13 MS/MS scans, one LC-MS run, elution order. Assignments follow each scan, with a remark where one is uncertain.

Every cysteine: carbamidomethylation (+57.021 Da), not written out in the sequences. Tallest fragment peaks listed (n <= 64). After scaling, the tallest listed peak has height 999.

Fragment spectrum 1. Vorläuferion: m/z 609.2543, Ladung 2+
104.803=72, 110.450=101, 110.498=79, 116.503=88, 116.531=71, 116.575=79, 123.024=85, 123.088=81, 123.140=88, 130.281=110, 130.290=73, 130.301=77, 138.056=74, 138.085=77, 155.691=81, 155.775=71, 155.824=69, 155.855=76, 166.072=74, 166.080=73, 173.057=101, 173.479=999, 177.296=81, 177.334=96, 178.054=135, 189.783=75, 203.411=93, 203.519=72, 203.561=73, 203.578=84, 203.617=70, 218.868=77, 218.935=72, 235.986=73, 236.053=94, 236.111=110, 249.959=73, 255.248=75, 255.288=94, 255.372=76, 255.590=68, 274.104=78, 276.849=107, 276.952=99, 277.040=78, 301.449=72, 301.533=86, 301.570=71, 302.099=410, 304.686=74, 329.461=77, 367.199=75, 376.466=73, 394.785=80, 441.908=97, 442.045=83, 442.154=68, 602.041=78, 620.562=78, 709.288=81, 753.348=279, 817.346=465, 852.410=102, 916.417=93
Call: DGEVSDTM[+15.9949]YGK - 90%
Taxon: Nitratidesulfovibrio vulgaris
Marked peaks:
- 817.346: y7
- 302.099: b3
- 753.348: y7-CH4SO
- 852.410: y8-CH4SO
- 173.057: b2
- 916.417: y8
- 274.104: a3
- 367.199: y3

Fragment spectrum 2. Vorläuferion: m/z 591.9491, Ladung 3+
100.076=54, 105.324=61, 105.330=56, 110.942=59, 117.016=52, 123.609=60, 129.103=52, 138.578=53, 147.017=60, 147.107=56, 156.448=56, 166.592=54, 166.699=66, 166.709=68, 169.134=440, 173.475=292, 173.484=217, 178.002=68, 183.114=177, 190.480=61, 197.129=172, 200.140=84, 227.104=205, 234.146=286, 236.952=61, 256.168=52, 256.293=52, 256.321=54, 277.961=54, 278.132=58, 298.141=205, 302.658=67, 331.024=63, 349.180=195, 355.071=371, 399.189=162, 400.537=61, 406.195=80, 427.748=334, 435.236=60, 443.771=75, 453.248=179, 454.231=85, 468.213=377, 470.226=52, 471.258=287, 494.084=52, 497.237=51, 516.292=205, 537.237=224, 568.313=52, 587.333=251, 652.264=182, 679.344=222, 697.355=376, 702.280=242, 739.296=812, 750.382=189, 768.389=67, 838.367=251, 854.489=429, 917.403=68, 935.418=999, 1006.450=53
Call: QVAATPEAAPVSDMGDSK - 99%
Taxon: Nitratidesulfovibrio vulgaris
Marked peaks:
- 935.418: y9
- 739.296: y7
- 169.134: int PV-CO
- 468.213: y9^2
- 697.355: b7
- 471.258: b5
- 234.146: y2
- 838.367: y8
- 537.237: y5
- 679.344: b7-H2O
- 227.104: int PE
- 298.141: int PEA
- 750.382: b8-H2O
- 652.264: y6
- 453.248: b5-H2O
- 197.129: int PV
- 399.189: int ATPE
- 454.231: b5-NH3
- 200.140: a2
- 406.195: y4
- 917.403: y9-H2O
- 768.389: b8
- 1006.450: y10
- 129.103: y1-H2O
- 568.313: b6

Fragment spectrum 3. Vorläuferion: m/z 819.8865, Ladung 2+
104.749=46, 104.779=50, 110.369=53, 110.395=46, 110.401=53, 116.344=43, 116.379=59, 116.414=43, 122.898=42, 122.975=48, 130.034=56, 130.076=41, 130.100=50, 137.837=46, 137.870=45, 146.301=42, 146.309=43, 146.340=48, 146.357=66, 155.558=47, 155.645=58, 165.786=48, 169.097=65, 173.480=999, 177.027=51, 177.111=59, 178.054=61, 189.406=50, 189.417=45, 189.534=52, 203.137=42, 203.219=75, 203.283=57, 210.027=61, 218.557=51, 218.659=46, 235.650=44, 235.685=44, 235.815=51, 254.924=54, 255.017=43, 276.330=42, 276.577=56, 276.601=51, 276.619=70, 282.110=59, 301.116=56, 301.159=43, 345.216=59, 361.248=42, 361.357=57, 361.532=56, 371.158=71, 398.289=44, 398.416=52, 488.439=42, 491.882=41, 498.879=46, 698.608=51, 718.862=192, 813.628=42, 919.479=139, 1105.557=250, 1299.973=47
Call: DSPAYWDTTKEPTK - 90%
Taxon: Nitratidesulfovibrio vulgaris
Marked peaks:
- 1105.557: y9
- 718.862: y12^2
- 919.479: y8
- 371.158: b4
- 282.110: b3-H2O
- 345.216: y3

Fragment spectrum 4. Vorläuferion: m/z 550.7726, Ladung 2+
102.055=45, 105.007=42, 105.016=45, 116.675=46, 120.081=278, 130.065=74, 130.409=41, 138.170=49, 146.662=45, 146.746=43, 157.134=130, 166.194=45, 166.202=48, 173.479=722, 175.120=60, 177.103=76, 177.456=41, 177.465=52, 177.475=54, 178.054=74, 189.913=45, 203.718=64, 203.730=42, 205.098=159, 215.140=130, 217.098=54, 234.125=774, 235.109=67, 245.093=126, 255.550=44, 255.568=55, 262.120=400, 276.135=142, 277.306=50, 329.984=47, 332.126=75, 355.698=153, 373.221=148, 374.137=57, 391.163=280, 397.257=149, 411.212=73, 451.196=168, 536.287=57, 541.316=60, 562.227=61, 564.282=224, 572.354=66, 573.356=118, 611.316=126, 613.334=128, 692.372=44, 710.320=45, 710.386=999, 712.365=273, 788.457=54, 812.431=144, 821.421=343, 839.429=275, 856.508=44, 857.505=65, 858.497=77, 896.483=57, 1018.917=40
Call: NFEPSEHLK - 98%
Taxon: Nitratidesulfovibrio vulgaris
Marked peaks:
- 710.386: y6
- 234.125: a2
- 262.120: b2
- 821.421: y7-H2O
- 391.163: b3
- 120.081: imm(F)
- 839.429: y7
- 564.282: int PSEHL
- 451.196: int PSEH
- 355.698: y6^2
- 397.257: y3
- 613.334: y5
- 245.093: b2-NH3
- 411.212: y7-H2O^2
- 374.137: b3-NH3
- 102.055: imm(E)
- 692.372: y6-H2O

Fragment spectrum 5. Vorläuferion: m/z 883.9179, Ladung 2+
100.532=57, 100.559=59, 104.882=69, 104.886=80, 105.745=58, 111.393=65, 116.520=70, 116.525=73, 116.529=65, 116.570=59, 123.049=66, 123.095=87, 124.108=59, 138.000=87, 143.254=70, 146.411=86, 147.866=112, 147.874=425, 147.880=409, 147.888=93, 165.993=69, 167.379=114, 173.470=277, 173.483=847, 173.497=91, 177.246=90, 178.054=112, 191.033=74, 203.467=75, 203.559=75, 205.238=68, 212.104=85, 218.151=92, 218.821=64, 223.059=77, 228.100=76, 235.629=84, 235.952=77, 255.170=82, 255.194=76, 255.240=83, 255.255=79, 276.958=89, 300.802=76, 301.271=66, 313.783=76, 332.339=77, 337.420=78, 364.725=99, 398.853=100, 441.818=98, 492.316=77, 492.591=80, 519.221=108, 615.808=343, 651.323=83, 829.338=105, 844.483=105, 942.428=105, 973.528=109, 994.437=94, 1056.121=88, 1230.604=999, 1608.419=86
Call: GTSYGAPCEDEVVLAAK - 90%
Taxon: Nitratidesulfovibrio vulgaris
Marked peaks:
- 1230.604: y11
- 615.808: y11^2
- 973.528: y9
- 519.221: b6-H2O
- 844.483: y8
- 218.151: y2
- 651.323: y12^2
- 228.100: b3-H2O

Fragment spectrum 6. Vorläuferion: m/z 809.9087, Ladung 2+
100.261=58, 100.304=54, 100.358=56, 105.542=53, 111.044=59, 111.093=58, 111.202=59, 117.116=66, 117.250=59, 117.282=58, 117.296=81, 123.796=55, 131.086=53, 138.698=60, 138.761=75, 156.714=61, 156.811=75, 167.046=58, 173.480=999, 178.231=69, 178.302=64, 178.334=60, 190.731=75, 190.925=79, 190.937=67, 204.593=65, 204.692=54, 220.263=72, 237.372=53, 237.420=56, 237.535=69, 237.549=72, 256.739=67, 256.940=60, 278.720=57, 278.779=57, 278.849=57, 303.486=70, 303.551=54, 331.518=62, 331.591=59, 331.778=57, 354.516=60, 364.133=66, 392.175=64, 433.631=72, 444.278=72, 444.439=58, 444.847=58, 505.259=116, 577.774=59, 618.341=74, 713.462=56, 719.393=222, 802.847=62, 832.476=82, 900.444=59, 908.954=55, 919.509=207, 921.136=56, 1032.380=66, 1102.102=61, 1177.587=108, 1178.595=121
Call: ELAQEESLTILCGR - 99%
Taxon: Nitratidesulfovibrio vulgaris
Marked peaks:
- 719.393: y6
- 919.509: y8
- 1178.595: y10 M+1
- 505.259: y4
- 1177.587: y10
- 832.476: y7
- 618.341: y5
- 392.175: y3
- 900.444: b8

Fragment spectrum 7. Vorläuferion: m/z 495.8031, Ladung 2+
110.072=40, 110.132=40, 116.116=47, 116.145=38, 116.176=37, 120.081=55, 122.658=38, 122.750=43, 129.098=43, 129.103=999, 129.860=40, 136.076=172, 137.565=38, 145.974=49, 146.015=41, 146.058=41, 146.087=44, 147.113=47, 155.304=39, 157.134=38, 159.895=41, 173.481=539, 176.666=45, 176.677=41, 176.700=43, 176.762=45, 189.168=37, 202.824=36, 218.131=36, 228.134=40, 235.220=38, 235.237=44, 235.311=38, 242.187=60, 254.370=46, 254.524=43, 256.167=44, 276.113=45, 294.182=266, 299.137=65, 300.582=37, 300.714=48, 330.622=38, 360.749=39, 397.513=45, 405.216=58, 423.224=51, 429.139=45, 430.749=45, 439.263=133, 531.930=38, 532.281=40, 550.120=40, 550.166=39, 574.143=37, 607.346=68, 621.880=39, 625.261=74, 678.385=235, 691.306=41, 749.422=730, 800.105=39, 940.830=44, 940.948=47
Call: LKAAIAEFK - 99%
Taxon: Nitratidesulfovibrio vulgaris
Marked peaks:
- 129.103: y1-H2O
- 749.422: y7
- 294.182: y2
- 678.385: y6
- 439.263: y8^2
- 607.346: y5
- 242.187: b2
- 405.216: y3-H2O
- 120.081: imm(F)
- 423.224: y3
- 147.113: y1
- 430.749: y8-NH3^2
- 256.167: int AAI

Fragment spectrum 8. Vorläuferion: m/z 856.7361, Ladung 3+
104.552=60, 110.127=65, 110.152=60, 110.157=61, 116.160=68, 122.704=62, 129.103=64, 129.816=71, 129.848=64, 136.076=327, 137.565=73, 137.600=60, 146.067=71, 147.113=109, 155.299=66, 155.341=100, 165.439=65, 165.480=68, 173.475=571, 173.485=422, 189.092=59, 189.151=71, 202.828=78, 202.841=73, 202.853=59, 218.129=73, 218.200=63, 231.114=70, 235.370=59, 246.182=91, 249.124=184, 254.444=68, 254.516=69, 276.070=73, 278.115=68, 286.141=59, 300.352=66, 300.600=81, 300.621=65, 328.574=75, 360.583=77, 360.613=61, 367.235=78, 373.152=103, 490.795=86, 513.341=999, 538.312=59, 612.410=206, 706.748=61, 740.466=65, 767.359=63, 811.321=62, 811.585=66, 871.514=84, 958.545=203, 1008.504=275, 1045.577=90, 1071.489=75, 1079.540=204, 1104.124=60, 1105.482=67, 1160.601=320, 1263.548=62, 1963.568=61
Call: IDGVVCDDPVAANYALQQEEYAK - 60%
Marked peaks:
- 136.076: imm(Y)
- 1008.504: y8
- 1079.540: y9
- 147.113: y1
- 129.103: y1-H2O
- 767.359: y6
- 286.141: b3
Probable co-eluting peptide: EFNYDSSMQVPGIVK, charge 2, m/z 857.41; its peaks: y2 246.182, y5 513.341, y6 612.410, y7 740.466, y8 871.514, y9 958.545, y10 1045.577, y11 1160.601

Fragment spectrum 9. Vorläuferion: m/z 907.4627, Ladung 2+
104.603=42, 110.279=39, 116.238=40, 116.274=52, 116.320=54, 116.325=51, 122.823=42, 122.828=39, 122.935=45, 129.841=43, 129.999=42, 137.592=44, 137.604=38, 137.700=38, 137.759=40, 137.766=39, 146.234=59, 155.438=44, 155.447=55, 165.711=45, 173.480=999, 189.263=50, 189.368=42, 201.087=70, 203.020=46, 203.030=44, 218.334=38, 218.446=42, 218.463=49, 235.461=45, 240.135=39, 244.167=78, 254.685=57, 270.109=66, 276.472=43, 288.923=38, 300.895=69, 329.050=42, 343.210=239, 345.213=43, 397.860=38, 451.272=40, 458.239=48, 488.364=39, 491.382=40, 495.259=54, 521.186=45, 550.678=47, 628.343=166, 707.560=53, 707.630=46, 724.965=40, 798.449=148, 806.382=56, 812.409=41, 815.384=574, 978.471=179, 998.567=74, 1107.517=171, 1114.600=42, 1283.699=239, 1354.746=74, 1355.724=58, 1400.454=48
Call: AEVCAGLDSLGIAVDPAR - 90%
Taxon: Nitratidesulfovibrio vulgaris
Marked peaks:
- 343.210: y3
- 1283.699: y13
- 628.343: y6
- 798.449: y8
- 998.567: y10
- 1354.746: y14
- 201.087: b2
- 458.239: y4

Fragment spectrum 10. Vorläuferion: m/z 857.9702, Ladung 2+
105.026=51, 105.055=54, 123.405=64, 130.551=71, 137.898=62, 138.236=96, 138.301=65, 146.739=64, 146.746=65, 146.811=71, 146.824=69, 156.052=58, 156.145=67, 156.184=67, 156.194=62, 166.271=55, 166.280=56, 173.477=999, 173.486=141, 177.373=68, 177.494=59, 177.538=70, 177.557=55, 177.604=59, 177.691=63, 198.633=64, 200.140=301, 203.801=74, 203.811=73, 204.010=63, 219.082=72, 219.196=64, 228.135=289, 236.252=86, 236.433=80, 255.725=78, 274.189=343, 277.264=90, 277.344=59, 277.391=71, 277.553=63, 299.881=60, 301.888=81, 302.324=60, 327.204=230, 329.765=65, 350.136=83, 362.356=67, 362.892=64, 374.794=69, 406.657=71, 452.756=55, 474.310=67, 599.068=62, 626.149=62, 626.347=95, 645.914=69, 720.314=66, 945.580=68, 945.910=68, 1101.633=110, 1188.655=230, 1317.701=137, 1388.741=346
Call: NLVAESGTNLTILDVR - 90%
Taxon: Nitratidesulfovibrio vulgaris
Marked peaks:
- 1388.741: y13
- 274.189: y2
- 200.140: a2
- 228.135: b2
- 1188.655: y11
- 327.204: b3
- 1317.701: y12
- 1101.633: y10

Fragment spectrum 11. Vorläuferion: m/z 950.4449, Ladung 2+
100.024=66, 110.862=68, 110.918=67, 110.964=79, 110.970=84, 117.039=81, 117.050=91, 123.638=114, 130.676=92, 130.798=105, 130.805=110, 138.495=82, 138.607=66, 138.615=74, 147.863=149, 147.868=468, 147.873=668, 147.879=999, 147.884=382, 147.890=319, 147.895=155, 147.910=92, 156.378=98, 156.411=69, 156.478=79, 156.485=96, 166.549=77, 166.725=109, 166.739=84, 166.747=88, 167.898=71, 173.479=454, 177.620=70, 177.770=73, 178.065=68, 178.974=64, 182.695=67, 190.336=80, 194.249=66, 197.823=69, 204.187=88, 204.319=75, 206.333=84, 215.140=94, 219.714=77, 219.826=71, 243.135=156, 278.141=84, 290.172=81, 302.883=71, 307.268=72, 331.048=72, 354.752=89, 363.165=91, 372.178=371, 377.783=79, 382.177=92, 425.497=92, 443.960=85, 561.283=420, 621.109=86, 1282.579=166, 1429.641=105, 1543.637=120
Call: LEEVFDSGFLSDGPMTR - 90%
Taxon: Nitratidesulfovibrio vulgaris
Marked peaks:
- 561.283: y5
- 372.178: b3
- 1282.579: y12
- 243.135: b2
- 1429.641: y13
- 215.140: a2

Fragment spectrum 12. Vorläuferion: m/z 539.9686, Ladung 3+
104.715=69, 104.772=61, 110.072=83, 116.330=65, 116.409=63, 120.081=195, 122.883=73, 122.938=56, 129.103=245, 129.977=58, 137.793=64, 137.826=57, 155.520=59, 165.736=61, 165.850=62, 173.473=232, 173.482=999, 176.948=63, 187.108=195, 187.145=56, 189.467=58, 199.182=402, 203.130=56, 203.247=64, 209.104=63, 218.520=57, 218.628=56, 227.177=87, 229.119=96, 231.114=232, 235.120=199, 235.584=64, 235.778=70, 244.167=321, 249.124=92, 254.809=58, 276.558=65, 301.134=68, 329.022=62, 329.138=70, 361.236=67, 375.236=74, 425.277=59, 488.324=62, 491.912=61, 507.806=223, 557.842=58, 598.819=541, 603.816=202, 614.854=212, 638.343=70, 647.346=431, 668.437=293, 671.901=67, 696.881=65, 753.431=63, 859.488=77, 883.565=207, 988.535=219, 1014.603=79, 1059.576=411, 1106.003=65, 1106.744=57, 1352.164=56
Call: EFIDVMSKPLTLPK - 90%
Taxon: Nitratidesulfovibrio vulgaris
Marked peaks:
- 244.167: y2
- 668.437: y6
- 129.103: y1-H2O
- 507.806: y9^2
- 614.854: y11^2
- 883.565: y8
- 120.081: imm(F)
- 249.124: a2
- 1014.603: y9
Probable co-eluting peptide: IIVPHAEELEIISR, charge 3, m/z 540.31; its peaks: b2 227.177, y3 375.236, y4 488.324, y7 859.488, y8 988.535, y9 1059.576

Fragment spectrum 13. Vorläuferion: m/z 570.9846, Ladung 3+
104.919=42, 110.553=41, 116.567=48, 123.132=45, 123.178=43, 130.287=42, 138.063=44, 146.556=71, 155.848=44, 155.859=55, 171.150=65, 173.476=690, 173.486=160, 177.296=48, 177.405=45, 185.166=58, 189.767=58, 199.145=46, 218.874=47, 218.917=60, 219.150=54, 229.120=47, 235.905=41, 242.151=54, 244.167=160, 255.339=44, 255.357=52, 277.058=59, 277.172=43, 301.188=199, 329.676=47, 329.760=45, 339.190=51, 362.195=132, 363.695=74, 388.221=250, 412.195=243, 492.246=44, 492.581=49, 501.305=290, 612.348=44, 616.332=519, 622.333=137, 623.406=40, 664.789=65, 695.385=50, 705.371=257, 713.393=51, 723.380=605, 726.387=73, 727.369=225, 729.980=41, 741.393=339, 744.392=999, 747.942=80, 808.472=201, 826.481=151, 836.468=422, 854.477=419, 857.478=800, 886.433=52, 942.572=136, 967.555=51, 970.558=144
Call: ESGRPLTILQDLSGPK - 99%
Taxon: Nitratidesulfovibrio vulgaris
Marked peaks:
- 744.392: y7
- 857.478: y8
- 723.380: b7-H2O
- 616.332: y6
- 836.468: b8-H2O
- 854.477: b8
- 741.393: b7
- 501.305: y5
- 388.221: y4
- 412.195: b4-H2O
- 727.369: y7-NH3
- 301.188: y3
- 244.167: y2
- 826.481: a8
- 970.558: y9
- 622.333: b6-H2O
- 362.195: b7-H2O^2
- 747.942: y14^2
- 363.695: y7-H2O^2
- 726.387: y7-H2O
- 242.151: y5-H2O^2
- 967.555: b9
- 713.393: a7
- 229.120: int DL

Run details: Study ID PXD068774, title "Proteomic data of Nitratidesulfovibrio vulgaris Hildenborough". The sample was sourced from Nitratidesulfovibrio vulgaris str. Hildenborough. Cell pellets freeze-thaw lysed, deoxycholate, DTT/IAA, in-solution trypsin digestion, BSA spike, C18 ziptip desalting; nanoLC C18 120-min gradient, Orbitrap Fusion positive mode, CID MS2 in ion trap, label-free. Recorded for this sample: strain: Hildenborough DSM 644; material: whole cell pellet; treatment: no sulfamethoxazole; dose: 0 µM; medium: hydrogen, acetate, sulfate; time: day 31, late stationary phase; extract: tryptic digest of crude extract. The enzyme used for digestion was trypsin. Instrument used: Orbitrap Fusion. Fragmentation used: HCD.